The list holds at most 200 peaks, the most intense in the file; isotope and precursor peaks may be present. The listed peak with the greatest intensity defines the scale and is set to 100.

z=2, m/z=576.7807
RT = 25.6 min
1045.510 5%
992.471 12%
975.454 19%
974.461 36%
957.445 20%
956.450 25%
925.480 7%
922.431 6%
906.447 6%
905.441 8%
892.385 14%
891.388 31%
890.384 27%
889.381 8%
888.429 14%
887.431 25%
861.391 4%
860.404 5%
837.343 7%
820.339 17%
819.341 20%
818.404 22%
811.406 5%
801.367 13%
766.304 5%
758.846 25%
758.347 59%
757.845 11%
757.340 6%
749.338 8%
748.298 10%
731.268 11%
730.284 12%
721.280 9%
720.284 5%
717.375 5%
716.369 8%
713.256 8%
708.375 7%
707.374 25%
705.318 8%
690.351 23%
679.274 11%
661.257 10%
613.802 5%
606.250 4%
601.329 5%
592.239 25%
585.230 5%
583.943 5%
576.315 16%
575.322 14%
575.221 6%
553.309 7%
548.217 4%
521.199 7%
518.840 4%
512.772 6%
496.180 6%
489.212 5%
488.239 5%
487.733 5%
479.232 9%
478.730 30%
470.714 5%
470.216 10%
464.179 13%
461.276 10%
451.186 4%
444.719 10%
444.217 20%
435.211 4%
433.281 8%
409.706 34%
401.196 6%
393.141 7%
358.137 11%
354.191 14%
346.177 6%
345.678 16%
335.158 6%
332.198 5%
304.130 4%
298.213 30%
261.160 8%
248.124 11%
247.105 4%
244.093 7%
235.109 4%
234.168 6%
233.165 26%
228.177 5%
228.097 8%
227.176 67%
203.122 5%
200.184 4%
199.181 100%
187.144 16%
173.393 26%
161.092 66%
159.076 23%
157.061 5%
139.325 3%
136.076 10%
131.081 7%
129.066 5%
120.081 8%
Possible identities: {"LIAYNDQSSAA": "99%"}
Modifications: none
Calculated mass: 1151.5459 Da
Precursor error: +0.8 ppm
Explained intensity: 36%
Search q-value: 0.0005
Protein: Leucine-specific-binding protein (livK, A0A0D8FQH3)
Protein positions: 92-102
Taxon: Ferrimicrobium acidiphilum
Observed mass: 1151.547 Da
Peptide ends: one end was not made by the enzyme
Order not shown by the fragments: N5-D6
Annotation:
136.076,imm. Y
161.092,y2+
199.181,a2+
200.184,a2+ isotope
227.176,b2+
228.177,b2+ isotope
248.124,y3+
298.213,b3+
335.158,y4+
358.137,int. NDQ
393.141,int. YND
433.281,a4+
461.276,b4+
464.179,int. AYND
521.199,int. YNDQ
690.351,b6+
818.404,b7+
837.343,y8-H2O+
887.431,b8-H2O+
888.429,b8-H2O+ isotope
905.441,b8+
906.447,b8+ isotope
974.461,b9-H2O+
992.471,b9+
1045.510,b10-H2O+

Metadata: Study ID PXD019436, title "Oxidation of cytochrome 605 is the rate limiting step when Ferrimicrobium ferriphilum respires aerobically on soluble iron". Sample species: Ferrimicrobium acidiphilum DSM 19497. Cells lysed in 1% SDS with sonication, reduced with TCEP, alkylated with iodoacetamide, chloroform-methanol precipitated, trypsin digested, SepPak cleaned, basic reverse phase fractionated into 12 fractions; nano C18 LC on Orbitrap Fusion, DDA HCD. Experimental condition: run type: fraction series; strain: DSM 19497; material: cells; fraction: basic reverse phase fraction 07. The proteins were cleaved with trypsin. The spectra come from Orbitrap Fusion, and fragmentation was by HCD.